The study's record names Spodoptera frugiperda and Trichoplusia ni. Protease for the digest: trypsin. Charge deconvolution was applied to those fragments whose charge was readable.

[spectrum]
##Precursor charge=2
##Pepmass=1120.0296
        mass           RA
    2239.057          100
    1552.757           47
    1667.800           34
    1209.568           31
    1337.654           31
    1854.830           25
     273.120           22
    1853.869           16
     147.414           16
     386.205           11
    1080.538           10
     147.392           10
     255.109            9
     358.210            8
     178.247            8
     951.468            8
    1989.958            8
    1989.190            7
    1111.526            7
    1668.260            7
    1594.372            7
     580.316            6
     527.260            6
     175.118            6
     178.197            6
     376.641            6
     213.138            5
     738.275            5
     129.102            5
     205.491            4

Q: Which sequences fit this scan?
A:
#1 GTNLWDSQKEEEIEEYLR (99%)

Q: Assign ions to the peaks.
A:
| m/z | ion |
|---|---|
| 175.118 | y1 |
| 580.316 | y4 |
| 951.468 | y7 |
| 1080.538 | y8 |
| 1209.568 | y9 |
| 1337.654 | y10 |
| 1552.757 | y12 |
| 1667.800 | y13 |
| 1853.869 | y14 |
| 273.120 | b3 |
| 386.205 | b4 |
| 255.109 | b3-18 |
| 358.210 | a4 |
| 1111.526 | prec-17^2 |
| 2239.057 | prec |

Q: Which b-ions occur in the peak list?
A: b3 and b4.

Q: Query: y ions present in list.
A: y1, y4, y7, y8, y9, y10, y12, y13 and y14.

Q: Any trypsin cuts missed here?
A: 1 in total, after K9.